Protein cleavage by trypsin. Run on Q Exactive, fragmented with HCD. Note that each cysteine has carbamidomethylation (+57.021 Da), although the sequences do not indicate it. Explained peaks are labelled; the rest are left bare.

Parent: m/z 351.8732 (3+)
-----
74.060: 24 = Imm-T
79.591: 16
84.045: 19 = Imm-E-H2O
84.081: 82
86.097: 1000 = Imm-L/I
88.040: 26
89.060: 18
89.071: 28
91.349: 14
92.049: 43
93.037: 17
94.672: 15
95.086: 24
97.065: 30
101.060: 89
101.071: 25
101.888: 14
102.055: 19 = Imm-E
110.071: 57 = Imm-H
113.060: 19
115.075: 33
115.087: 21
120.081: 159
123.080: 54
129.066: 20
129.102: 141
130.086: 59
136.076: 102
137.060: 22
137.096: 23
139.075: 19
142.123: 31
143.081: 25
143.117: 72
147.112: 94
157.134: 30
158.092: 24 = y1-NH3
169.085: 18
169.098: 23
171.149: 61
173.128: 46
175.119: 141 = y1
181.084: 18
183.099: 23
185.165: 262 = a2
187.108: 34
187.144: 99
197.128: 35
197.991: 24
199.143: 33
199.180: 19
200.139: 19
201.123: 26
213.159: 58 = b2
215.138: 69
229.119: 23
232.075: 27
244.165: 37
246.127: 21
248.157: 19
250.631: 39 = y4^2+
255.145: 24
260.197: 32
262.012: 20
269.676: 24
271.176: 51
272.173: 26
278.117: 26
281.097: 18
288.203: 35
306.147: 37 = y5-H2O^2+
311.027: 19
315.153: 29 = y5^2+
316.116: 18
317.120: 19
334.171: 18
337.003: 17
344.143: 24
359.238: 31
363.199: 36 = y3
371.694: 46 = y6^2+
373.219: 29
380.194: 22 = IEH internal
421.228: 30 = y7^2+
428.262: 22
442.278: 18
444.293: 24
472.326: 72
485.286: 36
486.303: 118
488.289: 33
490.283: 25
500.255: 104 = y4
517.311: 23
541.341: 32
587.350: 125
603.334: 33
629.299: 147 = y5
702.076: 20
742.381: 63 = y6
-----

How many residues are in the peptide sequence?
Peptide length = 9 residues.

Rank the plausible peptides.
LVVIEHSTR (prob. 0.99)

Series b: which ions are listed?
b2.

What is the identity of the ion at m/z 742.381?
mz=742.381; ion=y6; description=the last 6 residues (IEHSTR), charge 1+

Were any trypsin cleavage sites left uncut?
No, none.